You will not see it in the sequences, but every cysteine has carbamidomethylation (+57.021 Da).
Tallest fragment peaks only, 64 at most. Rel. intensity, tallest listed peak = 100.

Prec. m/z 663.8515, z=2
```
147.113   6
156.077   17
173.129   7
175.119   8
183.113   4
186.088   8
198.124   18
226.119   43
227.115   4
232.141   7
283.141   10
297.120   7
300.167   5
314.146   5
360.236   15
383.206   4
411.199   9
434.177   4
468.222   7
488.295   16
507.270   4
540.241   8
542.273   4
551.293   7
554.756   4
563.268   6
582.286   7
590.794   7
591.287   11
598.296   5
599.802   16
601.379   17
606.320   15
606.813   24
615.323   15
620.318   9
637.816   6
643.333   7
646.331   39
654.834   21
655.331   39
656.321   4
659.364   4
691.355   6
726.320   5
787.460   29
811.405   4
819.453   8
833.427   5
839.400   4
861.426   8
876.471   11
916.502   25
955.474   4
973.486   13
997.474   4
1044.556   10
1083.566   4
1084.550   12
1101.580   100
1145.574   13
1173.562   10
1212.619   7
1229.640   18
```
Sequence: PQGQEWLQGRK
ID confidence: 0.99
Modifications: none | Mass error: +3.3 ppm | Protein: 12S seed storage protein CRB (CRB, P15456) | Position in protein: 191-201 | Organism: Arabidopsis thaliana | Termini: one end was not made by the enzyme | Order not fixed by the main ion series: G9-R10
Fragment assignments: 1101.580 y9, 226.119 b2, 655.331 precursor-NH3(2+), 787.460 y6, 916.502 y7, 606.813 y10-NH3(2+), 1229.640 y10, 198.124 a2, 601.379 y5, 488.295 y4, 606.320 y10-H2O(2+), 615.323 y10(2+), 360.236 y3, 1084.550 y9-NH3, 1044.556 y8, 283.141 b3, 411.199 b4, 186.088 int QG, 540.241 b5, 1212.619 y10-NH3, 551.293 y9(2+), 590.794 b10(2+), 582.286 b10-NH3(2+), 147.113 y1, 314.146 int QGQ, 726.320 b6, 1083.566 y9-H2O, 811.405 a7, 839.400 b7, 383.206 a4

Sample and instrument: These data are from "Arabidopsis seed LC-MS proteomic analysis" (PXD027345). The sample was prepared from Arabidopsis thaliana. Experimental condition: strain: Columbia-0; material: germinating seeds; genotype: wild type; extract: total protein, chloroform/methanol precipitation, tryptic digest. The protease used was trypsin. Instrument: Q Exactive HF; fragmentation: HCD.